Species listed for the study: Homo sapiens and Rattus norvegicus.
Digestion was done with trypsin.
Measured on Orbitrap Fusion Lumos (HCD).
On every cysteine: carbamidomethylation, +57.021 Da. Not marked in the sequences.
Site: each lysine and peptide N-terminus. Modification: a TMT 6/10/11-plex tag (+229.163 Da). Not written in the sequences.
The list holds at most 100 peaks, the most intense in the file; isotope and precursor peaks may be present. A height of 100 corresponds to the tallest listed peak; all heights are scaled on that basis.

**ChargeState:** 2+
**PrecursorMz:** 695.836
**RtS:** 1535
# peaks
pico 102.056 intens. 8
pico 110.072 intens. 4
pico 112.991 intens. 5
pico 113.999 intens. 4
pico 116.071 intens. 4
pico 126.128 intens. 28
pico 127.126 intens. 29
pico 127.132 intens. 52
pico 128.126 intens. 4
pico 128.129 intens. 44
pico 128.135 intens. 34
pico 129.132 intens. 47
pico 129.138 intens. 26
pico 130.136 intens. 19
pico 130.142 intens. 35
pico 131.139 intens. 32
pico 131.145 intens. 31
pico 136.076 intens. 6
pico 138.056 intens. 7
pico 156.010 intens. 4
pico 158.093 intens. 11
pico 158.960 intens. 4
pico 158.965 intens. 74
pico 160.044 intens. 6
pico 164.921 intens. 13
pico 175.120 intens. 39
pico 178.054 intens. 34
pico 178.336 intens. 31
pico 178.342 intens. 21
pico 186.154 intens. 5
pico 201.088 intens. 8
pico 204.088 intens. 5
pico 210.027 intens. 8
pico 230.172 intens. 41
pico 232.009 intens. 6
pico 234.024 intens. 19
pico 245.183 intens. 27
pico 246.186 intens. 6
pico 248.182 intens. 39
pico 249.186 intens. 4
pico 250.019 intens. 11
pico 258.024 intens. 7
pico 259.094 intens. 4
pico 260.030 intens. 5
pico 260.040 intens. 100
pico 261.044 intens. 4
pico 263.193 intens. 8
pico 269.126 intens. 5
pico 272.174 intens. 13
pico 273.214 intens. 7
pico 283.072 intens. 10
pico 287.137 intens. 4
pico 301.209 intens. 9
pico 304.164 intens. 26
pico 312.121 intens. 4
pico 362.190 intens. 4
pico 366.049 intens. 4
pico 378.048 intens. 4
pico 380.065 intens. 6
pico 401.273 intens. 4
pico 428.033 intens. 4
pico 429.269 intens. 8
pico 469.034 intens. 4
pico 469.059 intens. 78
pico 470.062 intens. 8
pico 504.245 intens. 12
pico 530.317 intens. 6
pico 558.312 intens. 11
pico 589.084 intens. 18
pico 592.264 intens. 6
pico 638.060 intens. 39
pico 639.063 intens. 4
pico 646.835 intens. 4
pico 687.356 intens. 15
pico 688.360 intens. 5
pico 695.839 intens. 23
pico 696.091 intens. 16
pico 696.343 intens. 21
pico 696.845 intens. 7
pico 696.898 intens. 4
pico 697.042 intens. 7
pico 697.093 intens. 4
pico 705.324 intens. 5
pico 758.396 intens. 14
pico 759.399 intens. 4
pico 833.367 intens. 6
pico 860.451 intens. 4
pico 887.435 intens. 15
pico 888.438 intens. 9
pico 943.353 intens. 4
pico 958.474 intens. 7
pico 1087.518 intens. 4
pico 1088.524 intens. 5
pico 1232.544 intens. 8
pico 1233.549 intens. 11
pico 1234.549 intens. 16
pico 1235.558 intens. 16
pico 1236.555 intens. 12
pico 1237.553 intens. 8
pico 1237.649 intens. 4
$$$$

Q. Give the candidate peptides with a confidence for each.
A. AQEEAEAEER
Confidence: very high

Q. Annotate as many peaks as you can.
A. 102.06 = imm. E; 126.13 = reporter; 127.13 = reporter; 127.13 = reporter; 128.13 = reporter; 128.13 = reporter; 128.14 = reporter; 129.13 = reporter; 129.14 = reporter; 130.14 = reporter; 130.14 = reporter; 131.14 = reporter; 131.15 = reporter; 158.09 = y1-NH3; 175.12 = y1; 230.17 = cleaved tag; 273.21 = a1; 287.14 = y2-NH3; 301.21 = b1; 304.16 = y2; 401.27 = a2; 429.27 = b2; 504.25 = y4; 530.32 = a3; 558.31 = b3; 687.36 = b4; 688.36 = b4+i; 695.84 = precursor²⁺; 696.34 = precursor²⁺+i; 696.85 = precursor²⁺+2i; 758.40 = b5; 759.40 = b5+i; 833.37 = y7; 887.44 = b6; 888.44 = b6+i; 958.47 = b7; 1087.52 = b8; 1088.52 = b8+i

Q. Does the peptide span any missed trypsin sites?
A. No, none.